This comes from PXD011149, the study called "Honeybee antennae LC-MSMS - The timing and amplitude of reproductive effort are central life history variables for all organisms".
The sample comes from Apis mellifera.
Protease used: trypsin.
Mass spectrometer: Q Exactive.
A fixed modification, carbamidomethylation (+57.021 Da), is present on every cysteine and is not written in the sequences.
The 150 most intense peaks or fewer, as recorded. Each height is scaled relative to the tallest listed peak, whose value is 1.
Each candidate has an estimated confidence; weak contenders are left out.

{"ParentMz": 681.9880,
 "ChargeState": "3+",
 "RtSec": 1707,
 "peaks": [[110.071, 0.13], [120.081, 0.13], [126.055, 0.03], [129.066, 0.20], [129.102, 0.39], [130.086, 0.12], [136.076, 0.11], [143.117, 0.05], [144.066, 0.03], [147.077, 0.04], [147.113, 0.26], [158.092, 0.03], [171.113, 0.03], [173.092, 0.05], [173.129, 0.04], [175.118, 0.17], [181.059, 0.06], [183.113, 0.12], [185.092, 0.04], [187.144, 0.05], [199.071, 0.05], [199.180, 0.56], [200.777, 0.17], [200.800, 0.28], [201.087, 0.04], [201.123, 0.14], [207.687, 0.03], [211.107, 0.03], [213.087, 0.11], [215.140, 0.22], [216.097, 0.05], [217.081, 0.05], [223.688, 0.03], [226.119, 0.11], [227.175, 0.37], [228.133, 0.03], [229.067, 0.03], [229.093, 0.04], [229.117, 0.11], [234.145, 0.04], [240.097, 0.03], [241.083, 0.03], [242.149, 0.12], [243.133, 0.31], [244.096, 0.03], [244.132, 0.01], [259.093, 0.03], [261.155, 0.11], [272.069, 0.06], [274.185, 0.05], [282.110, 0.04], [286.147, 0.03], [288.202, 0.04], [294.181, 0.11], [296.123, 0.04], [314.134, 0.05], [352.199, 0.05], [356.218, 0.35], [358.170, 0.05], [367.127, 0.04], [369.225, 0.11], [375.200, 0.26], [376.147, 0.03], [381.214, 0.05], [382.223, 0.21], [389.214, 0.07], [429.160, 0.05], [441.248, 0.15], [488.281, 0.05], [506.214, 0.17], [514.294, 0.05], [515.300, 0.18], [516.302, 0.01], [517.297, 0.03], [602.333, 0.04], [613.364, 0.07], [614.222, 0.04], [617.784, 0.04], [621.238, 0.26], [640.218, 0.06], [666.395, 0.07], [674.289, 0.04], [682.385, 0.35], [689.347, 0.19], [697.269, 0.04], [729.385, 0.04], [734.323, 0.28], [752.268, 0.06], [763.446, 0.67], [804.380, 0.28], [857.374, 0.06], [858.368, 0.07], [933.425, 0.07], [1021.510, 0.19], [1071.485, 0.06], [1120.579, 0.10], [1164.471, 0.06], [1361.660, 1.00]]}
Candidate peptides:
- ILEVPDTDNNEDSNINNK (0.99)
Modified residues: none | Formula: C83H134N24O36 | Monoisotopic mass: 2042.9393 Da | Share of listed intensity explained: 26% | Bond coverage: 9 of 17 | Protein match: Ubiquitin carboxyl-terminal hydrolase (411572, A0A7M7R5K6) | Protein positions: 481-498 | Species: Apis mellifera | Residues the ladder does not order: V4-N10, D12-S13
Interpreted peaks: 129.102 -> y1-H2O, 130.086 -> y1-NH3, 147.113 -> y1, 199.180 -> a2, 227.175 -> b2, 244.132 -> y2-NH3, 261.155 -> y2, 296.123 -> PDT-H2O internal, 314.134 -> PDT internal, 356.218 -> b3, 358.170 -> y3-NH3, 375.200 -> y3, 429.160 -> PDTD internal, 488.281 -> y4, 602.333 -> y5, 804.380 -> y7, 933.425 -> y8